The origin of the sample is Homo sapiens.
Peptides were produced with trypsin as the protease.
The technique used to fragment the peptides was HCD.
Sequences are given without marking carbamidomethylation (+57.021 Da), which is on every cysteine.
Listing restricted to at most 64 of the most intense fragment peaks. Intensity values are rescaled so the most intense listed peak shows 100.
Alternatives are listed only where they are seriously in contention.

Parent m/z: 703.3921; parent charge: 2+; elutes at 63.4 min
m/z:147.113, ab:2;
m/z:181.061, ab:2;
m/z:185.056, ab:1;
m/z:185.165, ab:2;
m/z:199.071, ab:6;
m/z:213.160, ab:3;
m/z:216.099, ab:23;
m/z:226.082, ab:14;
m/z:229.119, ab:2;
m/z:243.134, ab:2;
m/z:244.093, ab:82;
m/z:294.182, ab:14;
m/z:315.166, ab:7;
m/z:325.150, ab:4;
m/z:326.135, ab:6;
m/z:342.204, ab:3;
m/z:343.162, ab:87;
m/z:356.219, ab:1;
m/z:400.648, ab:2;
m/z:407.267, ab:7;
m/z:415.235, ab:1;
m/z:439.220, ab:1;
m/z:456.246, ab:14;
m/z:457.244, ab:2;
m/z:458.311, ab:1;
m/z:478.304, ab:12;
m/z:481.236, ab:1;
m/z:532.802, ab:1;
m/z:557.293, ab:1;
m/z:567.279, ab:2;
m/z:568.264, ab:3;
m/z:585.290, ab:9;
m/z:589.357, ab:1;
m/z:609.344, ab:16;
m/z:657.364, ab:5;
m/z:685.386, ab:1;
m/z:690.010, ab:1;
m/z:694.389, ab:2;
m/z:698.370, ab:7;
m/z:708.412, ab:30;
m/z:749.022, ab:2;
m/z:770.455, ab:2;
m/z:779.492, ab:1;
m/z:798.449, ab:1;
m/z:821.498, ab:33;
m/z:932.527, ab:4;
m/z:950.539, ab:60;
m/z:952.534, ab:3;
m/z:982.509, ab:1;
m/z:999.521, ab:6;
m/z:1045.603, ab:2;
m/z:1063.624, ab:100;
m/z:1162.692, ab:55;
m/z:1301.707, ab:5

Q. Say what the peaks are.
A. y1+ +K 147.11, y2+ +F 294.18, y3+ +I 407.27, y4+ +A 478.30, y5+ +M 609.34, y6+ +V 708.41, y7+ +I 821.50, y8+ +E 950.54, y9+ +L 1063.62, y10+ +V 1162.69, b2+ +NE 244.09, b3+ +V 343.16, b4+ +L 456.25, b5+ +E 585.29, b6+ +I 698.37, b9+ +VMA 999.52, y8-H2O+ 932.53, b2-H2O+ 226.08, b3-H2O+ 325.15, b3-NH3+ 326.14, b4-NH3+ 439.22, b5-H2O+ 567.28, b5-NH3+ 568.26, a2+ 216.10, a3+ 315.17, a5+ 557.29, precursor-H2O++ 694.39, int. VL-CO 185.17, int. VL 213.16, int. EV 229.12, int. LE 243.13, int. EVL 342.20, int. LEI 356.22, int. IVMA 415.24

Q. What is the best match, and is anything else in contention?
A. NEVLEIVMAIFK
Match confidence: 99%

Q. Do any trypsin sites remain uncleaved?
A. None.

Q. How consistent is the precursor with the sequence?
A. Since the calculated m/z is 703.3916, the error works out to +0.7 ppm.

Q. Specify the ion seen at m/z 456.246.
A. At m/z 456.246 the ion is b4+, which denotes the first 4 residues (NEVL), charge 1+.